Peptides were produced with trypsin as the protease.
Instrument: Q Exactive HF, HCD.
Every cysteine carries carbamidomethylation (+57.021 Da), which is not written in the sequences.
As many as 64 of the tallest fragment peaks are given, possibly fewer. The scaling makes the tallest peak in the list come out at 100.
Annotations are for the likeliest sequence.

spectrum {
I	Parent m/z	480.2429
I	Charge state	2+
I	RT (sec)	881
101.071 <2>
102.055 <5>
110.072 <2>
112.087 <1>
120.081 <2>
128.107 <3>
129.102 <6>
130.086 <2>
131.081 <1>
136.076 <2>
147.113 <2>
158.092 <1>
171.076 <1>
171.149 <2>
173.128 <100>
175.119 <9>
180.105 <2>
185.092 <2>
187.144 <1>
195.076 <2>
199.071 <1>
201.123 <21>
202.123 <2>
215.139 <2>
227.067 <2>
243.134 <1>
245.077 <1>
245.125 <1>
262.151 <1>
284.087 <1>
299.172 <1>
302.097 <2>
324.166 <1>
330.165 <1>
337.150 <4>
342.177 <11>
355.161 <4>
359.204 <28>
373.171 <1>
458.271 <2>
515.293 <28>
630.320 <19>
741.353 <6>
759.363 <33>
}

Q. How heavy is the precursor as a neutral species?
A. Multiplying (m/z − 1.00728) by 2 gives a neutral mass of 958.471 Da.

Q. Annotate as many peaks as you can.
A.
y1: 175.119
y2: 262.151
y3: 359.204
y4: 458.271
y5: 515.293
y6: 630.320
y7: 759.363
b2: 201.123
b3: 330.165
y1-NH3: 158.092
y2-NH3: 245.125
y3-NH3: 342.177
y7-H2O: 741.353
a2: 173.128
int PS: 185.092
int LE-CO: 215.139
int ED-H2O: 227.067
int LE: 243.134
int ED: 245.077
int EDG-H2O: 284.087
int EDG: 302.097
immonium E: 102.055
immonium R-NH3: 112.087

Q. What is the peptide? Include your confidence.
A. SLEDGVPSR, 0.99

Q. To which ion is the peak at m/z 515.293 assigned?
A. The ion y5 gives the peak at m/z 515.293; it corresponds to the last 5 residues (GVPSR), charge 1+.

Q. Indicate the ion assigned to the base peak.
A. The identity of the m/z 173.128 peak is a2: the first 2 residues (SL), charge 1+, minus CO.

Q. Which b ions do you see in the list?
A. b2 and b3.

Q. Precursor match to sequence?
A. Calculation gives m/z 480.2433, hence an error of -0.8 ppm.